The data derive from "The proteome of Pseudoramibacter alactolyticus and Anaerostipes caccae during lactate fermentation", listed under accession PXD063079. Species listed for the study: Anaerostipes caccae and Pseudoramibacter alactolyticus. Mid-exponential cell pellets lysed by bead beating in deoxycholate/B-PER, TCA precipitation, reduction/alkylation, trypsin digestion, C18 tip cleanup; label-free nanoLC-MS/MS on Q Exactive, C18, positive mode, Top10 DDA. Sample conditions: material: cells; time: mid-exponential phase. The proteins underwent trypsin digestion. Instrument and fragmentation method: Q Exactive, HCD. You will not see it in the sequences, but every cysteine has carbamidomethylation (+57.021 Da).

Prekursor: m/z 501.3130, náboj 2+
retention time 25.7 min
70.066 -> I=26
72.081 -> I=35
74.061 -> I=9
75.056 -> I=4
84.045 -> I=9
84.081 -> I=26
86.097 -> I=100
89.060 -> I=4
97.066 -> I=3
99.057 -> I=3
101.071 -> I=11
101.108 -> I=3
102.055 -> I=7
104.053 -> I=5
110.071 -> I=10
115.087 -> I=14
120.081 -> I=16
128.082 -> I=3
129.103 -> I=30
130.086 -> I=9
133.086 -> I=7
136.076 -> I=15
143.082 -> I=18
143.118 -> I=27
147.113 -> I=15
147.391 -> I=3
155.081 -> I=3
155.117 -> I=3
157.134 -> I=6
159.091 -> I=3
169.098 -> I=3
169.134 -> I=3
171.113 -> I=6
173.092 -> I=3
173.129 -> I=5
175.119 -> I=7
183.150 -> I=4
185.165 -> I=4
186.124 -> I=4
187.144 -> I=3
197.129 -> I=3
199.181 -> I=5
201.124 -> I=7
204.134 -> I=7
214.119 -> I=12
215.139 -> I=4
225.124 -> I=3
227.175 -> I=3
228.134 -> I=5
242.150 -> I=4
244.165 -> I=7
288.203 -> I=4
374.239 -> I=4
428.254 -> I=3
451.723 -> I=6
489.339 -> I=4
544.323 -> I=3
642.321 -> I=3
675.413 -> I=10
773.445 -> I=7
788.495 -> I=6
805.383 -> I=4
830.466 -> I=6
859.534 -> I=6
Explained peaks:
m/z 147.113: y(1) +K
m/z 489.339: y(4) +TLK
m/z 675.413: y(5) +W
m/z 788.495: y(6) +L
m/z 859.534: y(7) +A
m/z 143.082: b(2) +AA
m/z 214.119: b(3) +A
m/z 428.254: b(8)++
m/z 129.103: y(1)-H2O
m/z 130.086: y(1)-NH3
m/z 115.087: a(2)
m/z 186.124: a(3)
m/z 74.061: imm T
m/z 84.081: imm K-NH3
m/z 86.097: imm L/I
m/z 101.108: imm K
m/z 159.091: imm W
Likeliest peptide: AAALWTLKK
Confidence: near certain
Theoretical neutral mass: 1000.6070 Da | Matched intensity: 46% | Bond coverage: 5 of 8 | Species: Anaerostipes caccae | Neutral mass: 1000.611 Da | Order not fixed by the main ion series: T6-K8
Apparently also in the isolation window: GIGASAGIGIGK, charge 2, m/z 500.79; its peaks: b(2) 171.113, y(2) 204.134, b(3) 228.134, y(4) 374.239, y(9) 773.445, y(10) 830.466